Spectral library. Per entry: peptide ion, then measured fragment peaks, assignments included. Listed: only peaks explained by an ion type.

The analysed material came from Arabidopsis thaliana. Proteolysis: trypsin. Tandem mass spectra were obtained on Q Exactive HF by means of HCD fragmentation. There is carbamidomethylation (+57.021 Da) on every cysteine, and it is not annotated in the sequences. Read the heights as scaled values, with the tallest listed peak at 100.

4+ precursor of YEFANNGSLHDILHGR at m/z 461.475
102.056|3 <E immonium>;
110.072|18 <H immonium>;
120.081|11 <F immonium>;
136.076|100 <Y immonium>;
175.119|5 <y1>;
186.088|2 <int. AN>;
232.140|8 <y2>;
253.095|4 <int. HD>;
265.119|34 <a2>;
293.113|17 <b2>;
366.177|2 <int. LHD>;
369.201|13 <y3>;
424.231|14 <y7++>;
479.260|2 <int. LHDI>;
480.772|3 <y8++>;
482.288|11 <y4>;
543.789|3 <y10-H2O++>;
552.800|10 <y10++>;
595.369|12 <y5>;
625.257|3 <b5>;
710.396|17 <y6>;
847.456|10 <y7>
Assignment confidence: 0.99

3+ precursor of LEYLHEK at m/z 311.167
102.055|14 <E immonium>;
110.072|75 <H immonium>;
129.102|21 <y1-H2O>;
130.086|15 <y1-NH3>;
136.076|100 <Y immonium>;
147.112|13 <y1>;
207.112|8 <y3++>;
215.139|17 <a2>;
223.155|8 <int. LH-CO>;
239.113|11 <int. HE-CO>;
243.133|3 <b2>;
249.097|13 <int. HE-H2O>;
251.150|39 <int. LH>;
258.145|35 <y2-H2O>;
263.654|8 <y4++>;
265.118|31 <int. EY-CO>;
267.108|48 <int. HE>;
275.103|2 <int. EY-H2O>;
276.155|22 <y2>;
293.110|2 <int. EY>;
336.670|2 <y5-NH3++>;
345.186|5 <y5++>;
380.192|19 <int. LHE>;
395.203|7 <y3-H2O>;
396.194|3 <y3-NH3>;
400.700|18 <y6-H2O++>;
413.214|54 <y3>;
508.290|2 <y4-H2O>;
526.301|28 <y4>;
689.354|5 <y5>
Assignment confidence: 0.99

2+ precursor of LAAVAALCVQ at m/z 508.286
101.072|13 <Q immonium>;
130.051|67 <y1-NH3>;
133.044|24 <C(cam) immonium>;
143.119|11 <int. AV-CO>;
147.077|100 <y1>;
157.134|30 <a2>;
171.113|6 <int. AV>;
185.129|51 <b2>;
232.112|22 <int. CV-CO>;
242.151|19 <int. AAV>;
246.146|33 <y2>;
256.166|42 <b3>;
260.107|18 <int. CV>;
313.189|16 <int. AAVA>;
345.159|11 <int. ALC>;
355.236|12 <b4>;
406.178|11 <y3>;
426.272|19 <b5>;
469.318|6 <a6>;
497.310|23 <b6>;
610.400|6 <b7>
Assignment confidence: 0.99

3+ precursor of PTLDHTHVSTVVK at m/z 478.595
110.072|77 <H immonium>;
129.102|90 <y1-H2O>;
130.086|86 <y1-NH3>;
147.113|100 <y1>;
171.113|59 <a2>;
173.128|17 <y3++>;
181.097|16 <b2-H2O>;
199.108|30 <b2>;
215.138|9 <y4-NH3++>;
225.098|8 <int. DH-CO>;
228.170|9 <y2-H2O>;
237.135|9 <int. HV>;
239.114|16 <int. HT>;
246.181|50 <y2>;
253.093|12 <int. DH>;
270.145|19 <int. VST-H2O>;
288.154|9 <int. VST>;
345.251|8 <y3>;
366.176|8 <int. LDH>;
385.231|11 <y7++>;
401.695|25 <b7++>;
427.218|14 <b4>;
451.231|23 <b8++>;
467.223|10 <int. TLDH>;
485.741|17 <b9-H2O++>;
494.746|13 <b9++>;
495.284|17 <y9-H2O++>;
504.286|12 <y9++>;
533.331|24 <y5>;
536.265|33 <b10-H2O++>;
545.269|11 <b10++>;
561.796|10 <y10++>;
618.345|12 <y11++>;
632.397|20 <y6>;
647.313|9 <b6-H2O>;
659.860|11 <y12-H2O++>;
668.864|21 <y12++>;
769.457|18 <y7>;
802.383|12 <b7>;
870.502|12 <y8>
Assignment confidence: 0.99